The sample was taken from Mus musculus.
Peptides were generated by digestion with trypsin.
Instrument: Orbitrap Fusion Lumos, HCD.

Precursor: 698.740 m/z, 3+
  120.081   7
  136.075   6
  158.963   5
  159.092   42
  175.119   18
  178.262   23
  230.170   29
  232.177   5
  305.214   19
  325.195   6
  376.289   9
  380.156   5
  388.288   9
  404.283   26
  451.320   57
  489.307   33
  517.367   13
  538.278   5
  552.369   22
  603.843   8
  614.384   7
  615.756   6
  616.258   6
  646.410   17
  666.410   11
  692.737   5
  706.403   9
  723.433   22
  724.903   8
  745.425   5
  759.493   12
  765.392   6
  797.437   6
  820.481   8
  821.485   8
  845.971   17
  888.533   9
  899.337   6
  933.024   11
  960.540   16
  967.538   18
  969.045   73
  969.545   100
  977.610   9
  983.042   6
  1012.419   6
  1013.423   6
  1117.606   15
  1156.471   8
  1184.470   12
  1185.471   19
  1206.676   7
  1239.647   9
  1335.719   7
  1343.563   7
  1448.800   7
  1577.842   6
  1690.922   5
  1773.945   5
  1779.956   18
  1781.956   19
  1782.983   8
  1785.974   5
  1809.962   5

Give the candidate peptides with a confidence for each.
(+304.21)-VLELENDLQK(+304.21)ER
Assignment confidence: almost certain
Next best: none

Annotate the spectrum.
175.119,y1
305.214,cleaved tag
376.289,a1
404.283,b1
489.307,y5++
517.367,b2
603.843,y7++
646.410,b3
692.737,parent-H2O+++
724.903,y9++
759.493,b4
845.971,y11++
888.533,b5
977.610,y5
1117.606,b7
1206.676,y7
1335.719,y8
1448.800,y9
1577.842,y10
1690.922,y11

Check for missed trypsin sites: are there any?
Missed after K10; count 1.

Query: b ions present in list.
b1, b2, b3, b4, b5 and b7.